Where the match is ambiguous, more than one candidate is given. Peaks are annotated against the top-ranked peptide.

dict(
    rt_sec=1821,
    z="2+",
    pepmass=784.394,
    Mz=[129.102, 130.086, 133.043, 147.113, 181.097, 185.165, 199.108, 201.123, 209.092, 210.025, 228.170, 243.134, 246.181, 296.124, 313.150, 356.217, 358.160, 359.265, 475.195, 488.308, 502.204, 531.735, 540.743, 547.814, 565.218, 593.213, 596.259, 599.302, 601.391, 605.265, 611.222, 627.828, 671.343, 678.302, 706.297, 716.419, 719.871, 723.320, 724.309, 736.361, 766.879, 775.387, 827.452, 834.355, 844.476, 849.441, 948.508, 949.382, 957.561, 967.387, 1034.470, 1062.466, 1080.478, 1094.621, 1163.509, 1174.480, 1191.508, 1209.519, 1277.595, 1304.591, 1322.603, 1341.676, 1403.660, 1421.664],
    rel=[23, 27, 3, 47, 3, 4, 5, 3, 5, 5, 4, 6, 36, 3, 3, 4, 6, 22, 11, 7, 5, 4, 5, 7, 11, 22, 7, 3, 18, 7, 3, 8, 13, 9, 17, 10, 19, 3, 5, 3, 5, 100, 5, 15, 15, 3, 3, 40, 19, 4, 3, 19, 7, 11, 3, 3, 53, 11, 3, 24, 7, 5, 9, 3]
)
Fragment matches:
129.10  y1-H2O
130.09  y1-NH3
133.04  imm(C(cam))
147.11  y1
199.11  a2
209.09  b2-H2O
228.17  y2-H2O
243.13  int LE
246.18  y2
296.12  b3-H2O
356.22  int LEL
358.16  int DLE
359.27  y3
475.20  b8-H2O^2
488.31  y4
531.74  b9-H2O^2
540.74  b9^2
547.81  y9^2
593.21  b5-H2O
596.26  b10-H2O^2
601.39  y5
605.27  b10^2
611.22  b5
627.83  y10^2
671.34  y11^2
706.30  b6-H2O
716.42  y6
719.87  y12^2
723.32  int PSC[Carbamidomethyl]HLQ
724.31  b6
775.39  prec-H2O^2
827.45  y7-NH3
834.36  b7-H2O
844.48  y7
949.38  b8-H2O
957.56  y8
967.39  b8
1062.47  b9-H2O
1080.48  b9
1094.62  y9
1191.51  b10-H2O
1209.52  b10
1304.59  b11-H2O
1322.60  b11
1341.68  y11
1403.66  b12-H2O
1421.66  b12
Possible sequences:
1) EPSC[Carbamidomethyl]HLQDLELVK | 0.99
Mods: carbamidomethylation on C4 | Molecular formula: C67H110N18O23S | Monoisotopic mass: 1566.7712 Da | Source protein: NACHT, LRR and PYD domains-containing protein 5 (NLRP5, P59047) | Observed mass: 1566.773 Da

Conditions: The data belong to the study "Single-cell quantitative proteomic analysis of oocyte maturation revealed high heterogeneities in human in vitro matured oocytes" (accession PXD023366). The sample was prepared from Homo sapiens. Experimental condition: material: oocyte (single cell); time: metaphase II; treatment: in vivo maturation. The enzyme used for digestion was trypsin. The instrument was Q Exactive HF, and the fragmentation method was HCD.